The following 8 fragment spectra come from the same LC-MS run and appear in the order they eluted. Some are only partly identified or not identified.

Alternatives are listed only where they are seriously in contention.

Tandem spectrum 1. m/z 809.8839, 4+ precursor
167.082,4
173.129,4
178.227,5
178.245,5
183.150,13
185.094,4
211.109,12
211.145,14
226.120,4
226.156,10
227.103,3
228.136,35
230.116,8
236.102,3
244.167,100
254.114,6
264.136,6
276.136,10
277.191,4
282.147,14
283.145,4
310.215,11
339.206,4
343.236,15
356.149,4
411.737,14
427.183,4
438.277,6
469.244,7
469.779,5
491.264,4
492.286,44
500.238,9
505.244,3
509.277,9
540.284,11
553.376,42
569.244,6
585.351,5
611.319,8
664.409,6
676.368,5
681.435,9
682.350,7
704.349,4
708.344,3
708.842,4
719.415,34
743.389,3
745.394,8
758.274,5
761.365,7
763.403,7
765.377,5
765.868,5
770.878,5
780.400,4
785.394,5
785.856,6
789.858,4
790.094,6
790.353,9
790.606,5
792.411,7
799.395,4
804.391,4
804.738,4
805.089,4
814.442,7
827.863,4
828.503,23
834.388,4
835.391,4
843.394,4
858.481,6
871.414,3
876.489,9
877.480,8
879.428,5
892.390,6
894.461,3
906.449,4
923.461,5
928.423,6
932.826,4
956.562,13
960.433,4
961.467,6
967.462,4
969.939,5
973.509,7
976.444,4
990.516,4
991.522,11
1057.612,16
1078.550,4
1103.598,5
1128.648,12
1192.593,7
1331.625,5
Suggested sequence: VQPPSPLPSSIDSNS[Phospho]S[Phospho]PEEATQFQPIVPK (speculative) / VQPPSPLPSSIDS[Phospho]NSS[Phospho]PEEATQFQPIVPK (speculative) / VQPPSPLPSSIDS[Phospho]NS[Phospho]SPEEATQFQPIVPK (speculative) / VQPPSPLPS[Phospho]SIDSNSS[Phospho]PEEATQFQPIVPK (speculative)
Assigned peaks, assuming the first: y2 (244.167) | y3 (343.236) | y5 (553.376) | y5^2 (277.191) | y6 (681.435) | y7 (828.503) | y8 (956.562) | y9 (1057.612) | y10 (1128.648) | b2 (228.136) | b5 (509.277) | b7 (719.415) | y2-H2O (226.156) | y6-NH3 (664.409) | b2-NH3 (211.109) | b5-H2O (491.264) | b10-NH3 (973.509) | internal PS-H2O (167.082) | internal PL-CO (183.150) | internal PS (185.094) | internal PL (211.145) | internal QP (226.120) | internal PE (227.103) | internal TQ (230.116) | internal PPS-H2O (264.136) | internal QF (276.136) | internal PPS (282.147) | internal PIV (310.215) | internal QPI (339.206) | internal PEE (356.149) | internal PEEA (427.183) | internal QPIV (438.277) | internal PPSPL (492.286) | internal PSSID (500.238) | internal TQFQ (505.244)

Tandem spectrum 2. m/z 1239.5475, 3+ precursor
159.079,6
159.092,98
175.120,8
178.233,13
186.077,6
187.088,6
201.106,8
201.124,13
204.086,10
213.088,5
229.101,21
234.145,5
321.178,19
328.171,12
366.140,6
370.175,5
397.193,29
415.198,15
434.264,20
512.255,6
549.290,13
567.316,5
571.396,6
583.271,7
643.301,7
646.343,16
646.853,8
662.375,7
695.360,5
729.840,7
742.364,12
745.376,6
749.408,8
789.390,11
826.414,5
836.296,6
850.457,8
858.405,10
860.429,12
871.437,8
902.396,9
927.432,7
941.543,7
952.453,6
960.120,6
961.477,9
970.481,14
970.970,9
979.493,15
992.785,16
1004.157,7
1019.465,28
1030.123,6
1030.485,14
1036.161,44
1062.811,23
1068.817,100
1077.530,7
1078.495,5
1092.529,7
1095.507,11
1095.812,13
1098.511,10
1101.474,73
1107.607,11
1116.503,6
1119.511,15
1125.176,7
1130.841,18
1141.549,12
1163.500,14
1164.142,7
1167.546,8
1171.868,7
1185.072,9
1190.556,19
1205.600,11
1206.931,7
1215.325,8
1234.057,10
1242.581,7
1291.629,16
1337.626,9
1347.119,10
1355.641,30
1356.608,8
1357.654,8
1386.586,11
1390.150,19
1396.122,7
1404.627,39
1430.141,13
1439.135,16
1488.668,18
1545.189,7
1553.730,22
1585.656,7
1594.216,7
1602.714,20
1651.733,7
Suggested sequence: DLWPMVS[Phospho]PEDTQSLSFSEES[Phospho]PSKETSLDISSK (good)
Theoretical neutral mass: 3715.5777 Da; Mass error: +11.6 ppm; Cleavages seen: 21 of 31; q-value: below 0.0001; Source protein: Microtubule-associated protein 1A (Map1a, Q9QYR6); Species: Mus musculus
Assigned peaks: y2 (234.145) | y3 (321.178) | y4 (434.264) | y5 (549.290) | y6 (662.375) | y7 (749.408) | y8 (850.457) | y9 (979.493) | y10 (1107.607) | y12^2 (646.343) | y13^2 (729.840) | y16^2 (902.396) | y18^2 (1019.465) | y20^2 (1119.511) | y22^2 (1234.057) | y25^2 (1404.627) | y29^2 (1651.733) | y29^3 (1101.474) | y30^3 (1163.500) | b3 (415.198) | b4 (512.255) | b5 (643.301) | b6 (742.364) | y9-H2O (961.477) | y14-H3PO4^2 (745.376) | y22-H3PO4^2 (1185.072) | y23-H3PO4^2 (1242.581) | y25-H3PO4^2 (1355.641) | y25-NH3^2 (1396.122) | y26-H3PO4^2 (1439.135) | y27-H3PO4^2 (1488.668) | y29-H3PO4^2 (1602.714) | b3-H2O (397.193) | a2 (201.124) | internal PMV (328.171) | imm. W (159.092)

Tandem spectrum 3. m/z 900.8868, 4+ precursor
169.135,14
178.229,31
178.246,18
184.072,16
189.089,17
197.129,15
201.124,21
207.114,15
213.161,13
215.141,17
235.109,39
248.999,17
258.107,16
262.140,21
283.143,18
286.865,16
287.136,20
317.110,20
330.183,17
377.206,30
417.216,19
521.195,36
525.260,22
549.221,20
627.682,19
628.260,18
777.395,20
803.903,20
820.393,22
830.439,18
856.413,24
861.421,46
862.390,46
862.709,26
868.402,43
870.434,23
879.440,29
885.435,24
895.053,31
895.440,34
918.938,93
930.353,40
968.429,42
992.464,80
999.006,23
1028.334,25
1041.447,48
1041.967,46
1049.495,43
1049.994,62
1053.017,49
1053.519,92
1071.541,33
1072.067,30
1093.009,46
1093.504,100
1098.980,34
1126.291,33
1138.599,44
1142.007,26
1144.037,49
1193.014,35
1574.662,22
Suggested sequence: FSISPANIASFSLTHLTDSDIEQGGS[Phospho]S[Phospho]EDGDKD (good)
Theoretical neutral mass: 3599.4866 Da; Mass error: +8.7 ppm; Cleavages seen: 8 of 32; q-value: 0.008; Source protein: Serine/threonine-protein kinase LMTK2 (Lmtk2, Q3TYD6); Species: Mus musculus
Assigned peaks: y2 (262.140) | y3^2 (189.089) | y5 (549.221) | y10 (1126.291) | y11^2 (627.682) | b2 (235.109) | b8 (830.439) | b20^2 (1053.017) | y10-H3PO4 (1028.334) | y29-H2O^2 (1574.662) | b3-H2O (330.183) | b4-H2O (417.216) | a2 (207.114) | b20^2 iso1 (1053.519)

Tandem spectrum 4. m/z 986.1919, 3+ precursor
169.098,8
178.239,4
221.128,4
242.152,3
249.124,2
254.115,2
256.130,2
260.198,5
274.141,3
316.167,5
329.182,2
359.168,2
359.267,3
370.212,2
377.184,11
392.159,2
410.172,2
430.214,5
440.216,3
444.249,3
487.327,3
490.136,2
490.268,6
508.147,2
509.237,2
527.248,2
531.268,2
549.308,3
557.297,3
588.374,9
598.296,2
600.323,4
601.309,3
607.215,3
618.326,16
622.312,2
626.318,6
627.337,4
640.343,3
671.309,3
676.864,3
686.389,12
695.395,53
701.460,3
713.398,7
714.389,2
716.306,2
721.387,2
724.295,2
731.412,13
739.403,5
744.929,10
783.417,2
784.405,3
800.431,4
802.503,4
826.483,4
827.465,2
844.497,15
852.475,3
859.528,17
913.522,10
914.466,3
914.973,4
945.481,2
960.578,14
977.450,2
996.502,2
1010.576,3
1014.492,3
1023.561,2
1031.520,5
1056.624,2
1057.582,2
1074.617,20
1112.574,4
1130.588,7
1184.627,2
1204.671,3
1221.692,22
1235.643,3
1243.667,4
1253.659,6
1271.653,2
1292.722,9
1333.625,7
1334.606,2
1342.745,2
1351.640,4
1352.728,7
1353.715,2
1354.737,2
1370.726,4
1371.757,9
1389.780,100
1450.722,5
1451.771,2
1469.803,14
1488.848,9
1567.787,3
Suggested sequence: TFQLQLLS[Phospho]PSSSVVPAFNTGTITQVIK (fair) / TFQLQLLSPS[Phospho]SSVVPAFNTGTITQVIK (speculative)
Source protein: AP-1 complex subunit gamma-1 (Ap1g1, P22892); Species: Mus musculus
Assigned peaks, assuming the first: y2 (260.198) | y3 (359.267) | y4 (487.327) | y5 (588.374) | y6 (701.460) | y7 (802.503) | y8 (859.528) | y9 (960.578) | y10 (1074.617) | y11 (1221.692) | y12 (1292.722) | y13 (1389.780) | y13^2 (695.395) | y14 (1488.848) | y14^2 (744.929) | b2 (249.124) | b3 (377.184) | b4 (490.268) | b5 (618.326) | b6 (731.412) | b7 (844.497) | b14 (1567.787) | y11-NH3 (1204.671) | y13-H2O (1371.757) | y13-H2O^2 (686.389) | b5-H2O (600.323) | b6-H2O (713.398) | b6-NH3 (714.389) | b7-H2O (826.483) | b7-NH3 (827.465) | b8-H3PO4 (913.522) | b9-H3PO4 (1010.576) | b11-H3PO4 (1184.627) | b12-H2O (1351.640) | b13-H3PO4 (1370.726) | b14-H3PO4 (1469.803) | a2 (221.128) | internal PA (169.098) | internal QL (242.152) | internal SSV-H2O (256.130) | internal SSV (274.141) | internal PAF (316.167) | internal TQV (329.182) | internal QLQ (370.212) | internal TITQ (444.249) | internal PSSSVV (557.297)

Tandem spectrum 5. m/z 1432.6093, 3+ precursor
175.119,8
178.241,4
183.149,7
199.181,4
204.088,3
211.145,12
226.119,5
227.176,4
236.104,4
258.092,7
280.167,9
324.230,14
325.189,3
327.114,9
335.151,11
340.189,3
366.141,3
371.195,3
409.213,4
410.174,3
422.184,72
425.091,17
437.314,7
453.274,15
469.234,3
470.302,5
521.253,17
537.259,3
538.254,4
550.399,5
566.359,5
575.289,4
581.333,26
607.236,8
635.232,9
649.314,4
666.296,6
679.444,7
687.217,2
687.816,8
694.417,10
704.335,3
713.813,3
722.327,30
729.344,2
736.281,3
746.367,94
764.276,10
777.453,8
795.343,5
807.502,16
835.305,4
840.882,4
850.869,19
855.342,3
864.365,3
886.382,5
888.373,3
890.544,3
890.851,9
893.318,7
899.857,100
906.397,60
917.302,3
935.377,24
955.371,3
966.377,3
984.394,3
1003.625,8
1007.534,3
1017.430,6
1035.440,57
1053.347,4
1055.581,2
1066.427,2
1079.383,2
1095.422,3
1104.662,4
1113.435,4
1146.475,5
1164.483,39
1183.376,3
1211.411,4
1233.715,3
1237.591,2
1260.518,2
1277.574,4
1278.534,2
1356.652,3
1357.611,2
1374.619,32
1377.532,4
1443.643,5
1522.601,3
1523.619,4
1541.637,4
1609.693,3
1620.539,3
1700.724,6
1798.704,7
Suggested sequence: LIPLLEQPVTEDDS[Phospho]EEEFFDAPC[Carbamidomethyl]S[Phospho]PLEEC[Carbamidomethyl]PQVSC[Carbamidomethyl]R (good)
Theoretical neutral mass: 4294.7711 Da; Mass error: +8.1 ppm; Cleavages seen: 22 of 34; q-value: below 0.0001; Source protein: Intermembrane lipid transfer protein VPS13A (Vps13a, Q5H8C4); Species: Mus musculus
Assigned peaks: y1 (175.119) | y2 (335.151) | y3 (422.184) | y4 (521.253) | y5 (649.314) | y6 (746.367) | y7 (906.397) | y8 (1035.440) | y9 (1164.483) | y10 (1277.574) | y11 (1374.619) | y11^2 (687.816) | y14 (1798.704) | y14^2 (899.857) | y15^2 (935.377) | y17^2 (1066.427) | b2 (227.176) | b3 (324.230) | b4 (437.314) | b5 (550.399) | b6 (679.444) | b7 (807.502) | b9 (1003.625) | b11 (1233.715) | y6-NH3 (729.344) | y8-H2O (1017.430) | y9-H2O (1146.475) | y12-H3PO4 (1443.643) | y12-H2O (1523.619) | y12-H3PO4^2 (722.327) | y14-H3PO4 (1700.724) | y14-H3PO4^2 (850.869) | y14-H2O^2 (890.851) | y15-H3PO4^2 (886.382) | a2 (199.181) | internal IP-CO (183.149) | internal IP (211.145) | internal QP (226.119) | internal PC[Carbamidomethyl] (258.092) | internal QPV (325.189) | internal PLE (340.189) | internal LEQ (371.195) | internal FFD (410.174) | internal PC[Carbamidomethyl]S[Phospho] (425.091) | internal PLLE (453.274) | internal PLEE (469.234) | internal PLLEQ (581.333) | internal PC[Carbamidomethyl]S[Phospho]PL (635.232) | internal PC[Carbamidomethyl]S[Phospho]PLE (764.276)

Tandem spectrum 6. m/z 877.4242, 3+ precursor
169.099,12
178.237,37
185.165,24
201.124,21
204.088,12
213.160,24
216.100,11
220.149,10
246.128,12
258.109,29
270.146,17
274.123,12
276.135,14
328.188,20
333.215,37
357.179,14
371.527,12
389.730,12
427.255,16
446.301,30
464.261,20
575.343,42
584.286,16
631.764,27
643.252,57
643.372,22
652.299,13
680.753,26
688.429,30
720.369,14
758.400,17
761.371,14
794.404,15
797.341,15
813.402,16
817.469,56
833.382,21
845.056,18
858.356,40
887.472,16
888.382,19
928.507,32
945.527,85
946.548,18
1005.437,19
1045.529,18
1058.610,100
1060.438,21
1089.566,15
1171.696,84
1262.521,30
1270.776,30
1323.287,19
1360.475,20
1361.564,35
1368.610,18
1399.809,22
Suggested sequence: AMS[Phospho]QDGASQFQEVILQELELSVK (good) / AMSQDGAS[Phospho]QFQEVILQELELSVK (speculative)
Theoretical neutral mass: 2629.2347 Da; Mass error: +6.1 ppm; Cleavages seen: 10 of 22; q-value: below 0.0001; Source protein: UTP--glucose-1-phosphate uridylyltransferase (Ugp2, Q91ZJ5); Species: Mus musculus
Assigned peaks, assuming the first: y3 (333.215) | y4 (446.301) | y5 (575.343) | y6 (688.429) | y7 (817.469) | y8 (945.527) | y9 (1058.610) | y10 (1171.696) | y11 (1270.776) | y12 (1399.809) | b12 (1360.475) | y8-NH3 (928.507) | y8-H2O^2 (464.261) | b7-H3PO4 (643.252) | b9-H3PO4 (858.356) | b12-H3PO4 (1262.521) | b13-H3PO4 (1361.564) | internal VI-CO (185.165) | internal LS (201.124) | internal VI (213.160) | internal SQ (216.100) | internal QE (258.109) | internal QF (276.135) | internal QEV (357.179)

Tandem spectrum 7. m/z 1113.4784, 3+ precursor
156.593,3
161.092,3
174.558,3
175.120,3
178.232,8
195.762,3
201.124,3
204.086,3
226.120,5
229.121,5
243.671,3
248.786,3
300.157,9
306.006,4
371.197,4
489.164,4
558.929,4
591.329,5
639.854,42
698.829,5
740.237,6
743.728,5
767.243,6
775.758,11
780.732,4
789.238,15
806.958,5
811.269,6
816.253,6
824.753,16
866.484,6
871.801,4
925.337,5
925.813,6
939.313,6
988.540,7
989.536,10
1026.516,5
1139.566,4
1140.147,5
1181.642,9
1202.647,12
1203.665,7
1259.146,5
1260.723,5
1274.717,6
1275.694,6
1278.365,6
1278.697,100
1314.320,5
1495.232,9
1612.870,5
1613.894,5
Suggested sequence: YDPDS[Phospho]GHDS[Phospho]GAEDAAVEALPPFAFLTIGMGK (tentative)
Assigned peaks: y8 (866.484) | y11 (1181.642) | y11^2 (591.329) | y12 (1278.697) | y12^2 (639.854) | b14^2 (789.238) | b15^2 (824.753) | b14-H3PO4^2 (740.237) | b15-H3PO4^2 (775.758) | b18-H3PO4^2 (925.337) | internal VE-CO (201.124) | internal VE (229.121) | internal AVE (300.157) | internal AAVE (371.197)

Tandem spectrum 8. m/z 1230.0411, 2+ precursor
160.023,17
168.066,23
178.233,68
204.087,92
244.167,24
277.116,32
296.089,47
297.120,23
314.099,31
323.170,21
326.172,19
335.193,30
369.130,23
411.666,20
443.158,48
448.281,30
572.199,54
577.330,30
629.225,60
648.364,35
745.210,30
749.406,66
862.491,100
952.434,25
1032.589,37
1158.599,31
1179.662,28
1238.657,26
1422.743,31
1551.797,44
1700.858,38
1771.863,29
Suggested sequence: [Acetyl]-S[Phospho]SDFEGYEQDFAVLTAEITSK (tentative) / [Acetyl]-SS[Phospho]DFEGYEQDFAVLTAEITSK (tentative)
Assigned peaks, assuming the first: y3 (335.193) | y4 (448.281) | y5 (577.330) | y6 (648.364) | y7 (749.406) | y8 (862.491) | y10 (1032.589) | y11 (1179.662) | y13 (1422.743) | y14 (1551.797) | y16 (1771.863) | b6 (745.210) | b3-H3PO4 (314.099)

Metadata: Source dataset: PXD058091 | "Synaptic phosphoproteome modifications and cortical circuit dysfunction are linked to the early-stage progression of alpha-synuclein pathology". In terms of species, the sample is from Mus musculus. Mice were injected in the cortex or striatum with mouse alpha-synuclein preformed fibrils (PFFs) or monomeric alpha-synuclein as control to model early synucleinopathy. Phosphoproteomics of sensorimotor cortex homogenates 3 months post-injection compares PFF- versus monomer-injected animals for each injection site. Conditions of this sample: strain: C57; material: sensorimotor cortex homogenate; treatment: alpha-synuclein preformed fibrils; time: 3 months post-injection; extract: phosphopeptide enrichment (PolyMAC). Proteolysis was carried out with trypsin. Spectra from Orbitrap Fusion Lumos, fragmentation method HCD.